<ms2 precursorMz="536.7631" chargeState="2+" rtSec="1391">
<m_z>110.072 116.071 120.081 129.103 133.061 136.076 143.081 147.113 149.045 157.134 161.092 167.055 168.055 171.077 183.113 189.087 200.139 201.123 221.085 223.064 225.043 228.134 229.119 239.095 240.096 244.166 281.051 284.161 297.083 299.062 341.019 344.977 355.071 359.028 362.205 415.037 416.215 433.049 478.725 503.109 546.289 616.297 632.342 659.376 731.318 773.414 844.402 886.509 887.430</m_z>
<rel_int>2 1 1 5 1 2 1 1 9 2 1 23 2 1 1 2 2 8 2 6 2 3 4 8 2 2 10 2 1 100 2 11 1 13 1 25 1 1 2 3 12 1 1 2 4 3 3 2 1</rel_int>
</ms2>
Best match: DLIDEDQPK (90%)
Monoisotopic mass: 1071.5084 Da
Share of listed intensity explained: 9%
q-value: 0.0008
Order not fixed by the main ion series: D1-L2, E5-Q7
Peak assignments: y1-H2O (129.103); y1 (147.113); a2 (201.123); b2 (229.119); y2 (244.166); y5 (616.297); y6 (731.318); y7 (844.402)

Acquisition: Enzyme: trypsin. Spectra from Q Exactive, fragmentation method HCD.